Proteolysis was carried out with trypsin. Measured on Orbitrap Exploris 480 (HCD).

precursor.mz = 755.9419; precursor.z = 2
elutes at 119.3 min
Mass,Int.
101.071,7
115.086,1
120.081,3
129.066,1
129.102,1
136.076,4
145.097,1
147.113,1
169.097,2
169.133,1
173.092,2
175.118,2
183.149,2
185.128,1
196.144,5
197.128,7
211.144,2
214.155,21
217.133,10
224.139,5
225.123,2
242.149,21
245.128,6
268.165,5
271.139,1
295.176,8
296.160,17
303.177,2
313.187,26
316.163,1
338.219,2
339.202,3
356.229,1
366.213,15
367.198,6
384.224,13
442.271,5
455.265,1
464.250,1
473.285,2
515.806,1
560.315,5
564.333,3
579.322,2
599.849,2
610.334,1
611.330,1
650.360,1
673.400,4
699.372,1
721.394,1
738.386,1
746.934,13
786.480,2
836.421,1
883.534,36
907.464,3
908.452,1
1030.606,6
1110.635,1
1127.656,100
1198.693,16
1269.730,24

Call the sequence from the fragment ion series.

The neutral mass calculated from the precursor m/z 755.9419 and charge 2+ is 1509.869 Da.

y ions in order from the C-terminus, measured from water plus a proton (19.018):
y1 175.118: +156.100 = R
y? 303.177: +128.059 = a gap that may be Q, or A + G (this step gives no order)
y? 473.285: +170.108 = a gap that may be A + V, or G + L/I (this step gives no order)
y? 560.315: +87.030 = S
y? 673.400: +113.085 = L/I
y? 786.480: +113.080 = L/I
y? 883.534: +97.054 = P
y? 1030.606: +147.072 = F
y? 1127.656: +97.050 = P
y? 1198.693: +71.037 = A
y? 1269.730: +71.037 = A
From: last y ion; to: whole peptide (MH+); difference: 241.15 = a gap that may be L/I + Q (this step gives no order)

b series, N-terminal end first, starting from the mass of a proton (1.007):
b2 242.149: +241.142 = a gap that may be L/I + Q (this step gives no order)
b3 313.187: +71.038 = A
b4 384.224: +71.037 = A

The steps fix [gap 241.142]AAPFPLLS[gap 170.108][gap 128.059]R, where a mass stands for residues that they leave open. L is written for L/I.

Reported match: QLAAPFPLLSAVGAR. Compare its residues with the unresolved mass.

Gap 241.142 -> QL (241.143)
Gap 170.108 -> AV (170.106)
Gap 128.059 -> GA (128.059)
Peptide mass: 1509.867 Da (calculated).

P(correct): 99%
Annotated peaks:
175.118: y1
303.177: y3
473.285: y5
560.315: y6
673.400: y7
786.480: y8
883.534: y9
442.271: y9 2+
1030.606: y10
515.806: y10 2+
1127.656: y11
564.333: y11 2+
1198.693: y12
599.849: y12 2+
1269.730: y13
242.149: b2
313.187: b3
384.224: b4
1110.635: y11-NH3
224.139: b2-H2O
225.123: b2-NH3
295.176: b3-H2O
296.160: b3-NH3
366.213: b4-H2O
367.198: b4-NH3
464.250: b5-NH3
610.334: b6-H2O
101.071: a1
214.155: a2
356.229: a4
746.934: p-H2O 2+
129.066: int(GA)
169.097: int(AP)
183.149: int(PL-CO)
185.128: int(LA)
211.144: int(PL)
217.133: int(PF-CO)
245.128: int(PF)
316.163: int(APF)
455.265: int(PFPL)
120.081: immonium F
Likely also present: TASDVLLGEFTEDKVPDQAVADAAFAVSR (4+), giving b2 173.092, y5 579.322, y6 650.360, y7 721.394, y8 836.421, y9 907.464